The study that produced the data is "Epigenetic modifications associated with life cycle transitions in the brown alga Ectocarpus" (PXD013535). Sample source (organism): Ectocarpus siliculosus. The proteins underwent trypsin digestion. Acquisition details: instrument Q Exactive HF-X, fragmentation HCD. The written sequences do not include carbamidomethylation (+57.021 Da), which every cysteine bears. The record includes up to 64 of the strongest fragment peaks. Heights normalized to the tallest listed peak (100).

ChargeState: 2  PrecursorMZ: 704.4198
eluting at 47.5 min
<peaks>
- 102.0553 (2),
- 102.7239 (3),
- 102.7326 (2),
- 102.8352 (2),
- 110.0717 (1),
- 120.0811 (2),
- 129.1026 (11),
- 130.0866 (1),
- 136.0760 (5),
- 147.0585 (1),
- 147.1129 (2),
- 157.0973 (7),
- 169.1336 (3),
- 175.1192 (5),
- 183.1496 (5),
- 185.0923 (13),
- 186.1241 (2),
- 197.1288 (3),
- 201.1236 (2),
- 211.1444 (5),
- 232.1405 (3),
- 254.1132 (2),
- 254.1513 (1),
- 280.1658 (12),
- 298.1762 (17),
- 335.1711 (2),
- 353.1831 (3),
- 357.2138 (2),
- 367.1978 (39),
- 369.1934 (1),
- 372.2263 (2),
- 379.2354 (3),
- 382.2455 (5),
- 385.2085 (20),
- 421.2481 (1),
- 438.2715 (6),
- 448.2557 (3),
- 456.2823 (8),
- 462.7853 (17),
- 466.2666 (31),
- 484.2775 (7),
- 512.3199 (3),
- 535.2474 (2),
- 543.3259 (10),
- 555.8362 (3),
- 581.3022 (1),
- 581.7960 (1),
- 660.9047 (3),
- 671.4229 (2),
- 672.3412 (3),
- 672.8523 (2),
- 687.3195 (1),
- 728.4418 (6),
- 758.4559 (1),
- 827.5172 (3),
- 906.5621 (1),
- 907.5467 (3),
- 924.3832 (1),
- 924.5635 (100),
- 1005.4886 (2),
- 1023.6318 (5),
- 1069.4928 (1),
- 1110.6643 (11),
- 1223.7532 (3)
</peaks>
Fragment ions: 924.5635 y9, 367.1978 b4-H2O, 466.2666 b5-H2O, 385.2085 b4, 462.7853 y9++, 298.1762 b3, 185.0923 b2, 280.1658 b3-H2O, 1110.6643 y11, 543.3259 y5, 456.2823 a5, 157.0973 a2, 484.2775 b5, 728.4418 y7, 1023.6318 y10, 175.1192 y1, 382.2455 int. PVGK, 183.1496 int. PI-CO, 211.1444 int. PI, 512.3199 y10++, 232.1405 y2, 827.5172 y8, 555.8362 y11++, 1223.7532 y12, 660.9047 y13++, 197.1288 int. VP, 169.1336 int. VP-CO, 186.1241 int. GK, 201.1236 int. IS, 357.2138 a4, 671.4229 y6, 254.1513 int. PVG
Top hit: SPISVPVGKPTLGR (confident)
Modifications: none; Elemental formula: C63H110N18O18; Monoisotopic mass: 1406.8245 Da; Observed mass: 1406.825 Da; Residues the ladder does not order: P10-L12